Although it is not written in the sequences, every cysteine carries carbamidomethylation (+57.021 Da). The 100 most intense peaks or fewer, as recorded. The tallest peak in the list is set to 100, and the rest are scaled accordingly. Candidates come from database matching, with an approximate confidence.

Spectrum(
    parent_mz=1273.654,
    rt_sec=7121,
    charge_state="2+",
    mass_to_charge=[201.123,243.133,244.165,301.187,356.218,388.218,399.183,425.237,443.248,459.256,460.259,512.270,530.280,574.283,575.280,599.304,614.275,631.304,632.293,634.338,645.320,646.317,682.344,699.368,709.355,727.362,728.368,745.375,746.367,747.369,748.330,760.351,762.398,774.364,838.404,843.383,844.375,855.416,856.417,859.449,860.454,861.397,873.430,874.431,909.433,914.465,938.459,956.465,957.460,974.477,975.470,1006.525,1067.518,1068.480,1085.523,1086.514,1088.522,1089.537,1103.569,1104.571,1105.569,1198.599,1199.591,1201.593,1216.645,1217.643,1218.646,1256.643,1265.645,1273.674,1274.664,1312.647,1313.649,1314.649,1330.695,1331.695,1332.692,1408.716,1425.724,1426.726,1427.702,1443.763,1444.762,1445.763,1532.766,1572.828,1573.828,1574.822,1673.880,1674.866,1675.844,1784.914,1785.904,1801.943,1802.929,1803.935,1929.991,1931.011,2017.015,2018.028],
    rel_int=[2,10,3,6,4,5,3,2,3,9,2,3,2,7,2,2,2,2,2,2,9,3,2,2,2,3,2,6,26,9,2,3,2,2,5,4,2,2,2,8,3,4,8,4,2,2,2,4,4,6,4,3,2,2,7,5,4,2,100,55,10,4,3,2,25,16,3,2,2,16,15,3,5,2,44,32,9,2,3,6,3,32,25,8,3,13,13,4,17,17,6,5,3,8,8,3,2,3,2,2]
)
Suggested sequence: IELSSSQQTEINLPFITADASGPK
Probability correct: 0.99
Elemental formula: C111H180N28O40 | Residues the ladder does not order: I1-E2, E10-I11, P23-K24
Peaks accounted for: 244.17 y2, 301.19 y3, 388.22 y4, 459.26 y5, 574.28 y6, 645.32 y7, 746.37 y8, 859.45 y9, 1006.53 y10, 1103.57 y11, 1216.65 y12, 1330.70 y13, 1572.83 y15, 1673.88 y16, 1801.94 y17, 1929.99 y18, 2017.02 y19, 243.13 b2, 356.22 b3, 443.25 b4, 530.28 b5, 745.38 b7, 873.43 b8, 974.48 b9, 1784.91 y17-NH3, 425.24 b4-H2O, 512.27 b5-H2O, 599.30 b6-H2O, 727.36 b7-H2O, 855.42 b8-H2O, 956.47 b9-H2O, 1085.52 b10-H2O, 1198.60 b11-H2O, 1312.65 b12-H2O, 1425.72 b13-H2O, 201.12 int(LS), 460.26 y5 M+1, 728.37 b7-H2O M+1, 747.37 y8 M+1, 856.42 b8-H2O M+1, 860.45 y9 M+1, 874.43 b8 M+1, 957.46 b9-H2O M+1, 1104.57 y11 M+1, 1105.57 y11 M+2, 1217.64 y12 M+1, 1218.65 y12 M+2, 1331.70 y13 M+1, 1332.69 y13 M+2, 1573.83 y15 M+1, 1574.82 y15 M+2, 1785.90 y17-NH3 M+1, 2018.03 y19 M+1

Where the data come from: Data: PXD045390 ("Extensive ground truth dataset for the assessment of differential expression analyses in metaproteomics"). The proteins underwent trypsin digestion. Measured on Orbitrap Exploris 480 (HCD).